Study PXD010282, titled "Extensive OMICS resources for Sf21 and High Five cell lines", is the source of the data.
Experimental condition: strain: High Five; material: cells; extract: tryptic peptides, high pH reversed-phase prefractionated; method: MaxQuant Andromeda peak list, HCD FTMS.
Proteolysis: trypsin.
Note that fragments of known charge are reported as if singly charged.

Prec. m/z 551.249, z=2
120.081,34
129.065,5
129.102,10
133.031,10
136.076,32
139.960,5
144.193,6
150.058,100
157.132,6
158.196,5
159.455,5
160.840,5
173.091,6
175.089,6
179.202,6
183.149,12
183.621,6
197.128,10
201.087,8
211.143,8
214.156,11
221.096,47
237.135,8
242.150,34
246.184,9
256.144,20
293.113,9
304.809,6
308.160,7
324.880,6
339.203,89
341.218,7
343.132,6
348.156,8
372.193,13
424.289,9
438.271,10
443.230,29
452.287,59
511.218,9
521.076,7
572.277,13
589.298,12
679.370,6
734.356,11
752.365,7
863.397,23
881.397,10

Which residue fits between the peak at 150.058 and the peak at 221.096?
The separation is 71.038, consistent with alanine (A) at residue mass 71.037.

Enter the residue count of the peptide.
Residue count: 9.

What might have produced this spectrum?
QIFAEYEAM
Confidence: 0.99
Close rivals: none

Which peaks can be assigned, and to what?
- y_1, 150.058
- y_2, 221.096
- b_2, 242.150
- b_5, 589.298
- b_6, 752.365
- b_7, 881.397
- b_3-NH3, 372.193
- b_4-NH3, 443.230
- b_5-NH3, 572.277
- b_6-H2O, 734.356
- b_7-H2O, 863.397
- a_2, 214.156
- internal AE-CO, 173.091
- internal AE, 201.087
- internal EY, 293.113
- internal FAE, 348.156
- internal FAEY, 511.218
- imm(F), 120.081
- imm(Y), 136.076

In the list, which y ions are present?
y1 and y2.

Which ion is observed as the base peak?
m/z 150.058 = y_1; the last residue (M), charge 1+.